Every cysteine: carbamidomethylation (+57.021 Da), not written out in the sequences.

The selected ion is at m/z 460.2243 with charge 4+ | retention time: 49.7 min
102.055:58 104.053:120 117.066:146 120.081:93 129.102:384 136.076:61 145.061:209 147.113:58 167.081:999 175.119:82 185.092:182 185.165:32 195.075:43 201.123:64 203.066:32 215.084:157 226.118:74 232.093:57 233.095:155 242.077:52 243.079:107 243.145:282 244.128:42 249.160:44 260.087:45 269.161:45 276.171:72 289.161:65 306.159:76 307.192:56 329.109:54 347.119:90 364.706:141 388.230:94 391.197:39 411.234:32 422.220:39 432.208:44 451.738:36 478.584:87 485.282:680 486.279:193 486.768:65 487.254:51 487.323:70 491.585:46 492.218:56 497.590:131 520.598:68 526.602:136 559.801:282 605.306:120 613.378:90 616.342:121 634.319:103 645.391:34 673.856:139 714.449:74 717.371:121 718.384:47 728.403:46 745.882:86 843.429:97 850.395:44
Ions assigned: [(175.119, "y1"), (289.161, "y2"), (388.230, "y3"), (485.282, "y4"), (243.145, "y4²⁺"), (613.378, "y5"), (307.192, "y5²⁺"), (728.403, "y6"), (364.706, "y6²⁺"), (843.429, "y7"), (422.220, "y7²⁺"), (559.801, "y9²⁺"), (616.342, "y10²⁺"), (411.234, "y10³⁺"), (673.856, "y11²⁺"), (717.371, "y12²⁺"), (478.584, "y12³⁺"), (745.882, "y13²⁺"), (497.590, "y13³⁺"), (526.602, "y14³⁺"), (243.079, "b2-H2O"), (102.055, "a1"), (233.095, "a2"), (117.066, "internal SG-CO"), (145.061, "internal SG"), (203.066, "internal SD"), (232.093, "internal SGS"), (242.077, "internal GSD-H2O"), (244.128, "internal KD"), (260.087, "internal GSD"), (276.171, "internal FK"), (347.119, "internal SGSD"), (391.197, "internal FKD"), (104.053, "immonium M"), (120.081, "immonium F")]
Peptide call: EMSGSDIFKDDKPVNR
Assignment confidence: confident, 99%
Modified residues: none; Error: +0.3 ppm; Explained intensity: 55%; Bonds covered: 13 of 15

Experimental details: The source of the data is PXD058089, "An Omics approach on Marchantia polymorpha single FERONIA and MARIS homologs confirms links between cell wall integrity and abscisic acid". The analysed material came from Marchantia polymorpha. The sample: run type: fraction series; material: thallus with rhizoids; pooled conditions: Tak-1, Tak-2, Mpfer-1, Mpmri-1; extract: strong cation exchange fractionation; fraction: SCX fraction 7. Protease: trypsin. Setup: Q Exactive Plus, HCD.